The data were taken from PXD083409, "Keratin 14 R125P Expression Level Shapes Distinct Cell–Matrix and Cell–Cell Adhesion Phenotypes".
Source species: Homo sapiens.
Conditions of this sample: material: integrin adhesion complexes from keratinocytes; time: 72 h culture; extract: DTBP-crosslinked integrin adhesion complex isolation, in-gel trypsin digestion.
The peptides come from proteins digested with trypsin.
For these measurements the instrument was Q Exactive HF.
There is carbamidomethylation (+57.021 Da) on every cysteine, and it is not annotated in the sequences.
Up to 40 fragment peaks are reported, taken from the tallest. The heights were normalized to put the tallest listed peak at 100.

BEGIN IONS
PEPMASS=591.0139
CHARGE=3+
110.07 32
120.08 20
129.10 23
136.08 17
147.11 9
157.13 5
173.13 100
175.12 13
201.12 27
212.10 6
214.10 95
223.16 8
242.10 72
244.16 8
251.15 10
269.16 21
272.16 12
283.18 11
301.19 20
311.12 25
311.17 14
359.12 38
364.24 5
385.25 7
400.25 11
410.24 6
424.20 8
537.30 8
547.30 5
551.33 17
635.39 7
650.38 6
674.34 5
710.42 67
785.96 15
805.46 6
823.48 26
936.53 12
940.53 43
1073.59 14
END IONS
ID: SLTGILIHIGSQPGKHL (confidence 90%)
Calculated mass: 1770.0152 Da
Precursor error: +2.6 ppm
Matched intensity: 35%
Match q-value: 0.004
Taxon: Homo sapiens
Observed mass: 1770.020 Da
Cleavage: one end was not made by the enzyme
Residues the ladder does not order: S1-L2, T3-I5, I9-Q12, P13-K15, H16-L17
Fragment ions:
ion	m/z
imm H	110.07
a2+	173.13
b2+	201.12
y2-H2O+	251.15
y2+	269.16
LTG internal	272.16
PGK internal	283.18
LIH internal	364.24
LTGI internal	385.25
y10++	537.30
y5+	551.33
y12++	650.38
y15++	785.96
y9+	936.53
y10+	1073.59